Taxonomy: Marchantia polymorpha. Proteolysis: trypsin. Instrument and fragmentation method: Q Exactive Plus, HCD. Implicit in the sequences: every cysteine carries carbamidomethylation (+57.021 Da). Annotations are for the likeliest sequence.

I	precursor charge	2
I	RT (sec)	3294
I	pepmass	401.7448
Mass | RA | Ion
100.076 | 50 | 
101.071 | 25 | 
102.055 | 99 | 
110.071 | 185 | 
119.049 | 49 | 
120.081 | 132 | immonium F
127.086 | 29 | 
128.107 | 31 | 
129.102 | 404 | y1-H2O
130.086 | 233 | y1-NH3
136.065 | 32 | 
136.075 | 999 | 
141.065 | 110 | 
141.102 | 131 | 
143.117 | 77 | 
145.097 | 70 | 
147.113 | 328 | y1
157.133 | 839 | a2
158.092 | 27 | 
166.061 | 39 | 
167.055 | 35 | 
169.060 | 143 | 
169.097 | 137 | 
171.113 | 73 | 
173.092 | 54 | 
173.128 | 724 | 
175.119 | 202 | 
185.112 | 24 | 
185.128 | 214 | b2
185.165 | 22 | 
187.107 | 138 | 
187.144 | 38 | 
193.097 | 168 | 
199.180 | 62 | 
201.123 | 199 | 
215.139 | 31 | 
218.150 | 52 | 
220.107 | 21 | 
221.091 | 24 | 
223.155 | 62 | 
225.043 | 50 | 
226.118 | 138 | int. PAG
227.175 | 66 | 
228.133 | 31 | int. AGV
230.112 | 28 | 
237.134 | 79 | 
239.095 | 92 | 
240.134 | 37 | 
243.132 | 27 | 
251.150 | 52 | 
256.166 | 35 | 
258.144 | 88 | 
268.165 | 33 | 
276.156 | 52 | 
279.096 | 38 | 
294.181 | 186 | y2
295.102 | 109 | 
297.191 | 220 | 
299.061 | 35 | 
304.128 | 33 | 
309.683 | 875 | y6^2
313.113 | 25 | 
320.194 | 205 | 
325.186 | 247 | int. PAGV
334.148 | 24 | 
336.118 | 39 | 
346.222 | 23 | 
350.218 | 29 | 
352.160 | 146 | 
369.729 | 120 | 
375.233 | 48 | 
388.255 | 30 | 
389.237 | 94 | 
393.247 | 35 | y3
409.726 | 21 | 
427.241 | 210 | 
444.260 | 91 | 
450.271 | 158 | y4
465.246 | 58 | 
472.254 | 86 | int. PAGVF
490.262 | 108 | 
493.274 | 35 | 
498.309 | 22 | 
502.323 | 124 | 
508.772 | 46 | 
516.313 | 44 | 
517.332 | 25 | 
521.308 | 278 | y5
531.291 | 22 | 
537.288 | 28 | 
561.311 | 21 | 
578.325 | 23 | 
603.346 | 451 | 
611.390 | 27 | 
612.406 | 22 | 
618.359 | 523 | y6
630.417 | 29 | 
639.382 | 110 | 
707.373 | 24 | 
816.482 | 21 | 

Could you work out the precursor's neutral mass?
A neutral mass of 801.475 Da follows from (m/z − 1.00728) × 2.

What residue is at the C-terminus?
K (lysine).

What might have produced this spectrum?
ALPAGVFK
Posterior probability: 0.99

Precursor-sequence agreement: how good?
Taking 401.7447 as the calculated m/z, the error equals +0.2 ppm.

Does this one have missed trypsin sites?
It has none.